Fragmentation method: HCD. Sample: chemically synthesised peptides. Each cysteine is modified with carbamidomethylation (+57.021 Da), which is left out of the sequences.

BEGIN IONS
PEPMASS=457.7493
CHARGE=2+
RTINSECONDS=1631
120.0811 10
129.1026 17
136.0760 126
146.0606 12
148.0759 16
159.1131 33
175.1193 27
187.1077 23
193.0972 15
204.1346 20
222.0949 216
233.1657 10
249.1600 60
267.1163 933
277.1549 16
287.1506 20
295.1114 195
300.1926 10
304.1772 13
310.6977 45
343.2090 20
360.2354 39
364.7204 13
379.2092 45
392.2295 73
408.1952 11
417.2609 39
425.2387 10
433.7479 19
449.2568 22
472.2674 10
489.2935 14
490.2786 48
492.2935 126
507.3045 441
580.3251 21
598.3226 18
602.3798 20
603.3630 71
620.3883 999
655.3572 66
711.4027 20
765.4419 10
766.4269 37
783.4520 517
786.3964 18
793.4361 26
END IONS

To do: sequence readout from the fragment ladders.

The neutral mass calculated from the precursor m/z 457.7493 and charge 2+ is 913.484 Da.

y-ion series, C-terminus onward, starting at 19.018 (water plus a proton):
y2 204.1346: +185.1168 = a gap that may be G + K (this step gives no order)
y3 360.2354: +156.1008 = R
y4 507.3045: +147.0691 = F
y5 620.3883: +113.0838 = L/I
y6 783.4520: +163.0637 = Y
Delta (MH+ - last y): 131.04 = M

For the b series, read from the N-terminus and start from a proton (1.007):
b2 295.1114: +294.1041 = a gap that may be F + M(+15.99), or M + Y (this step gives no order)
b3 408.1952: +113.0838 = L/I

Reading, N- to C-terminus: MYLFR{185.1168} (unresolved stretches are given as masses). I and L are not distinguished.

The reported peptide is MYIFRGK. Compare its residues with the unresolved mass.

GK weighs 185.116, for the gap of 185.1168.
The whole peptide comes to 913.484 Da, against 913.484 measured.

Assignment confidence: 99%
Fragment ions: immonium F 120.0811, y1-H2O+ 129.1026, immonium Y 136.0760, y2-NH3+ 187.1077, y2+ 204.1346, int(YI-CO) 249.1600, a2+ 267.1163, int(YI) 277.1549, b2+ 295.1114, int(FR) 304.1772, y5++ 310.6977, y3-NH3+ 343.2090, y3+ 360.2354, y6++ 392.2295, b3+ 408.1952, int(IFR) 417.2609, y4-H2O+ 489.2935, y4-NH3+ 490.2786, y4+ 507.3045, int(YIFR) 580.3251, y5-NH3+ 603.3630, y5+ 620.3883, y6-NH3+ 766.4269, y6+ 783.4520